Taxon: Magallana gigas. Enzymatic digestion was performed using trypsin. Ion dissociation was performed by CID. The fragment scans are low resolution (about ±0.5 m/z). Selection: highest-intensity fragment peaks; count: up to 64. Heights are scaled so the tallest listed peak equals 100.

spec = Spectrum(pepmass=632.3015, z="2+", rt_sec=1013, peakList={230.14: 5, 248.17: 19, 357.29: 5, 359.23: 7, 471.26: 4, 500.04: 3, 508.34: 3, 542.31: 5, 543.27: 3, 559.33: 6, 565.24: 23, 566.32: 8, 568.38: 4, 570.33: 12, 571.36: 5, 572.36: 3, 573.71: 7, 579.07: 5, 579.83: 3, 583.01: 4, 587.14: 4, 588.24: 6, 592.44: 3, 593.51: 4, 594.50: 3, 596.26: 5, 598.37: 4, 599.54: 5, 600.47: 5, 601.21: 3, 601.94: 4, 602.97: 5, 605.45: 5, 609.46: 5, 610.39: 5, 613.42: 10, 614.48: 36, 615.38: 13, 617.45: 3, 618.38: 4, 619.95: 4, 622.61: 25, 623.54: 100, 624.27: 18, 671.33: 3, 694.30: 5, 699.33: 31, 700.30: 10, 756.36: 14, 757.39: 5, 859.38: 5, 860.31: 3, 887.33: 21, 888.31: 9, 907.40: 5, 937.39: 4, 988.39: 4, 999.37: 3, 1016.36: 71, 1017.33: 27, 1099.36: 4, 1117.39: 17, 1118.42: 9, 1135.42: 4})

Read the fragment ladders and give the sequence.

Converting the precursor at m/z 632.3015 (2+) to neutral mass gives 1262.588 Da.

From a start of water plus a proton (19.018), the y ions read from the C-terminal end:
y2 248.17: +229.15 = possibly D + N, or K/Q + T (order not shown)
y4 508.34: +260.17 = possibly E + M, or F + L/I, or L/I + M(+15.99), or P + Y (order not shown)
y5 565.24: +56.90 = G
y6 694.30: +129.06 = E
y8 907.40: +213.10 = possibly G + R, or N + V (order not shown)
From the end of the y ladder to the whole peptide (MH+): 356.20 = a gap that this step does not resolve

Reading the b ions from the N-terminus, with a proton (1.007) as the start:
b 357.29: +356.28 = a gap that this step does not resolve
b 471.26: +113.97 = N
b 570.33: +99.07 = V
b 699.33: +129.00 = E
b 756.36: +57.03 = G
b 887.33: +130.97 = M
b 1016.36: +129.03 = E
b 1117.39: +101.03 = T
Mass difference, last b ion to MH+ minus H2O: 128.20 = K/Q

Result: [gap 356.28]NVEGMET(K/Q), incomplete where a mass is shown.

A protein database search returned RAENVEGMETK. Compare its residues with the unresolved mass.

RAE weighs 356.181, for the gap of 356.28.
Peptide mass: 1262.593 Da (calculated).

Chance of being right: 0.99
Marked peaks: 230.14: y2-H2O | 248.17: y2 | 357.29: b3 | 359.23: y3-H2O | 471.26: b4 | 508.34: y4 | 542.31: a5 | 565.24: y5 | 566.32: y5 13C | 570.33: b5 | 571.36: b5 13C | 623.54: precursor-H2O²⁺ | 624.27: precursor-NH3²⁺ | 671.33: a6 | 694.30: y6 | 699.33: b6 | 700.30: b6 13C | 756.36: b7 | 757.39: b7 13C | 859.38: a8 | 887.33: b8 | 888.31: b8 13C | 907.40: y8 | 988.39: a9 | 999.37: b9-NH3 | 1016.36: b9 | 1017.33: b9 13C | 1117.39: b10 | 1118.42: b10 13C